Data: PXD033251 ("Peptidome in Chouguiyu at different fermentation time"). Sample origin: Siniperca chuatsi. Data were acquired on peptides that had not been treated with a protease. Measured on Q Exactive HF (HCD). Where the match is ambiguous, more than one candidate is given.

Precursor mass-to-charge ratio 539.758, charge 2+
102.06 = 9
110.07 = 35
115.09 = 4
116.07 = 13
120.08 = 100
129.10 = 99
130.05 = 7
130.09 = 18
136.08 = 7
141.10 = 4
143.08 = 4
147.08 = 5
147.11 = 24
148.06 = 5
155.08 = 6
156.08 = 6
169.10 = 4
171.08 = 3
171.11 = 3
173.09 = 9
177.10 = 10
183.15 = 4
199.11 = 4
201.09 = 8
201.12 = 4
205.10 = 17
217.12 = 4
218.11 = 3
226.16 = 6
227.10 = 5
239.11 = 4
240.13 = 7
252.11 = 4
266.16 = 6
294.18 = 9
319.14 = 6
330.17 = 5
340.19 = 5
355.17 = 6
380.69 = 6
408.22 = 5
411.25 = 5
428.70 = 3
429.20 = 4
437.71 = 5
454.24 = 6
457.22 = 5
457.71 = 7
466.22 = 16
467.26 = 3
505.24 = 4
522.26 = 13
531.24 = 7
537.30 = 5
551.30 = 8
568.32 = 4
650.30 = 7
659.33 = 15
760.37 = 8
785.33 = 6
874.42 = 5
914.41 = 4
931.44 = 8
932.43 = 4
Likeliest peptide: FGNTHNNFK (0.99)
PTMs: none
Molecular formula: C48H67N15O14
Calculated monoisotopic mass: 1077.4992 Da
Explained intensity: 70%
Cleavages seen: 8 of 8
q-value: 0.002
Protein match: creatine kinase (C7ASM1)
Stretches of unproven order: none
Matched peaks:
imm H 110.07
imm F 120.08
y1-H2O 129.10
y1-NH3 130.09
y1 147.11
a2 177.10
b2 205.10
int. TH 239.11
int. HN 252.11
y2 294.18
b3 319.14
y5++ 330.17
y6++ 380.69
y3 408.22
y7-H2O++ 428.70
y7-NH3++ 429.20
y7++ 437.71
y8-H2O++ 457.22
y8-NH3++ 457.71
y8++ 466.22
y4-NH3 505.24
y4 522.26
prec-NH3++ 531.24
y5 659.33
y6 760.37
b7 785.33
y7 874.42
y8-NH3 914.41
y8 931.44